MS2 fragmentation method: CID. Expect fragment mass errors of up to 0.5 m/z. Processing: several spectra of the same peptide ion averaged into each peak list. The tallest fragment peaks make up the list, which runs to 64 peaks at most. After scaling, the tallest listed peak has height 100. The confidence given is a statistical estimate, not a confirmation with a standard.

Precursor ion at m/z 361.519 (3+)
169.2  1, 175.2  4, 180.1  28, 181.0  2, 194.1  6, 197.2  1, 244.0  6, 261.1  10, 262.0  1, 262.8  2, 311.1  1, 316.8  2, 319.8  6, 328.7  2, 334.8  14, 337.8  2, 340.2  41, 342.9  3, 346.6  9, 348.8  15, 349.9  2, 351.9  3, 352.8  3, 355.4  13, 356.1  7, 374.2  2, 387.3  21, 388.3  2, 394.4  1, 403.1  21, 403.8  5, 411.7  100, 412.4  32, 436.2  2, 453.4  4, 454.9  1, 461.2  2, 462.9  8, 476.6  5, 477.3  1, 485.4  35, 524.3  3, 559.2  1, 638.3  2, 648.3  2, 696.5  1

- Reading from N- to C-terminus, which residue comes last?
  R (arginine).

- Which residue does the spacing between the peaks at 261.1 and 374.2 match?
  The separation is 113.1, consistent with leucine or isoleucine (L/I) at residue mass 113.1.

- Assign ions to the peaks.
  m/z 175.2: y1 +R
m/z 387.3: y3 +PD
m/z 524.3: y4 +H
m/z 262.8: y4++
m/z 319.8: y5++ +N
m/z 355.4: y6++ +A
m/z 411.7: y7++ +L
m/z 485.4: y8++ +M[+15.9949]
m/z 261.1: b2 +LM[+15.9949]
m/z 374.2: b3 +L
m/z 348.8: b6++ +ANH
m/z 403.1: y7-H2O++ or y7-NH3++
m/z 388.3: y3 iso1

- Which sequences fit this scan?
  LM[+15.9949]LANHPDR (99%)